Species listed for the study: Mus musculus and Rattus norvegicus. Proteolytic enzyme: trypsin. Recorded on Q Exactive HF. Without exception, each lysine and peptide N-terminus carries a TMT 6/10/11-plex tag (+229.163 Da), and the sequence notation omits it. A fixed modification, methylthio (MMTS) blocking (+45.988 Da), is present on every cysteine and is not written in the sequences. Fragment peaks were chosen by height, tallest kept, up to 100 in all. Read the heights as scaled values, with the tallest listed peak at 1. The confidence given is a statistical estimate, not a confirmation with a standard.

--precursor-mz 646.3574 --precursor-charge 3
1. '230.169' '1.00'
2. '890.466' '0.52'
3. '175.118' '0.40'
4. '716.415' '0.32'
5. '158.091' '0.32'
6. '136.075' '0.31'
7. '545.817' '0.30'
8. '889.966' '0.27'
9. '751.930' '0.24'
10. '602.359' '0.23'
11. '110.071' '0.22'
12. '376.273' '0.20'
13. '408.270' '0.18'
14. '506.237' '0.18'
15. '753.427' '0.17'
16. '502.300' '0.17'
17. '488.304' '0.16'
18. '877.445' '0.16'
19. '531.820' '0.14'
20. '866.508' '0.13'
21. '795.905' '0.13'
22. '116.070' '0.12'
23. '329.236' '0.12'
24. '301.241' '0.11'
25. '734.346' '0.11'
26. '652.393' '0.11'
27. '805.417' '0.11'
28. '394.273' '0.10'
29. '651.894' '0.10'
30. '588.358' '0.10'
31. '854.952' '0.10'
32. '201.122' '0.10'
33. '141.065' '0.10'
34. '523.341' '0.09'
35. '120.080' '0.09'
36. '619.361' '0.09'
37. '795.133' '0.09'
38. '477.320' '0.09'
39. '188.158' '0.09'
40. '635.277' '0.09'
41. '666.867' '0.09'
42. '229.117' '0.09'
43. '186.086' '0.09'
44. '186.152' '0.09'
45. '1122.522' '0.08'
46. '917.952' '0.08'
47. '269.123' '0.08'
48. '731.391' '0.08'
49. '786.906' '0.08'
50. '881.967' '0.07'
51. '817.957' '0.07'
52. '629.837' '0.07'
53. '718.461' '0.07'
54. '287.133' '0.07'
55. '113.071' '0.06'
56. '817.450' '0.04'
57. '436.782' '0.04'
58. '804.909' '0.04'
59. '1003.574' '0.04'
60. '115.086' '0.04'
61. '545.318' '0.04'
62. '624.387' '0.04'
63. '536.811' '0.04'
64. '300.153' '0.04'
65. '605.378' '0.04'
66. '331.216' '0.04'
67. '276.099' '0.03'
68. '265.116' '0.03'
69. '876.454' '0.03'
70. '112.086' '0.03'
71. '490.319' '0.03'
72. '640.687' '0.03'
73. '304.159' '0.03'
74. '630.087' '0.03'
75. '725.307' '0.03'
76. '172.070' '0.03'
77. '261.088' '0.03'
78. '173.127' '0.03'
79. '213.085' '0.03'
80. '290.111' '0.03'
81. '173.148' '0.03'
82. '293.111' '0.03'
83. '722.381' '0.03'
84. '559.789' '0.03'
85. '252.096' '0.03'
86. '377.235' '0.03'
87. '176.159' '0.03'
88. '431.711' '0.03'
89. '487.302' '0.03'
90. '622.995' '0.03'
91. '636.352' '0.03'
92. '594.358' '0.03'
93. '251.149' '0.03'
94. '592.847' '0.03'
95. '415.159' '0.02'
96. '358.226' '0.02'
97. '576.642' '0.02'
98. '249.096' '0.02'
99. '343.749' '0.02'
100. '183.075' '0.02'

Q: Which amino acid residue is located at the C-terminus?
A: Residue: arginine (R).

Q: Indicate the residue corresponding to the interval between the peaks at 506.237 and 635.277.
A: The observed gap, 129.040, agrees with the residue mass of glutamate (E), 129.043.

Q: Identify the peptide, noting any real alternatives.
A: VKEGMSIVEAMER
Reliability: high, 99%

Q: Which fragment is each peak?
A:
- y(1), 175.118
- y(2), 304.159
- y(4), 506.237
- y(5), 635.277
- y(6), 734.346
- y(10), 1122.522
- y(12) 2+, 804.909
- b(1), 329.236
- b(2) 2+, 343.749
- b(3) 2+, 408.270
- b(4) 2+, 436.782
- b(5) 2+, 502.300
- b(6) 2+, 545.817
- b(7) 2+, 602.359
- b(8) 2+, 651.894
- b(9) 2+, 716.415
- b(10) 2+, 751.930
- b(11) 2+, 817.450
- b(12) 2+, 881.967
- y(1)-NH3, 158.091
- y(2)-NH3, 287.133
- y(12)-H2O 2+, 795.905
- b(6)-H2O 2+, 536.811
- a(1), 301.241
- int GMS, 276.099
- int VEA, 300.153
- imm. R-NH3, 112.086
- cleaved tag, 230.169
- b(8) 2+ iso1, 652.393
- b(11) 2+ iso1, 817.957

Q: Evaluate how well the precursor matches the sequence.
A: The calculated m/z equals 646.3582; accordingly, the error equals -1.2 ppm.